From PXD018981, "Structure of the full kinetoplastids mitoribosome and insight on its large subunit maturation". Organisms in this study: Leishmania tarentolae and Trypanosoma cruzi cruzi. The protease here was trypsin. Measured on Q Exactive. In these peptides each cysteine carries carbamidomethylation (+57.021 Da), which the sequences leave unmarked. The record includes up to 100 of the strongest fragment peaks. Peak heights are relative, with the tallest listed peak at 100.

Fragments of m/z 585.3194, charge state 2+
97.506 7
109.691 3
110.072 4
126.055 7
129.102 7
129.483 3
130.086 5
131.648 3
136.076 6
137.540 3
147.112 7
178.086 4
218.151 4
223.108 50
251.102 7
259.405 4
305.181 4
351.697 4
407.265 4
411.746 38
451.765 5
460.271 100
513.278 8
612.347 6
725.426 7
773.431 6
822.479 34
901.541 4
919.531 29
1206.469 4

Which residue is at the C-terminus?
Lysine, written K.

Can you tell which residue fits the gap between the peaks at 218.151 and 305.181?
Observed 87.030, residue mass 87.032, matched to serine (S).

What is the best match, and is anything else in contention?
SYPPLVHASAK - 0.99

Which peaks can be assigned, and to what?
460.27,y9^2+
223.11,a2
411.75,y8^2+
822.48,y8
919.53,y9
513.28,y5
251.10,b2
147.11,y1
129.10,y1-H2O
725.43,y7
612.35,y6
136.08,Y immonium
130.09,y1-NH3
451.77,y9-NH3^2+
218.15,y2
407.27,int PPLV
305.18,y3
110.07,H immonium

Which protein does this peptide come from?
Uncharacterized protein (C3747_146g35, A0A2V2W7M5, Trypanosoma cruzi), residues 408 to 418 (other genes whose proteins hold it: 2).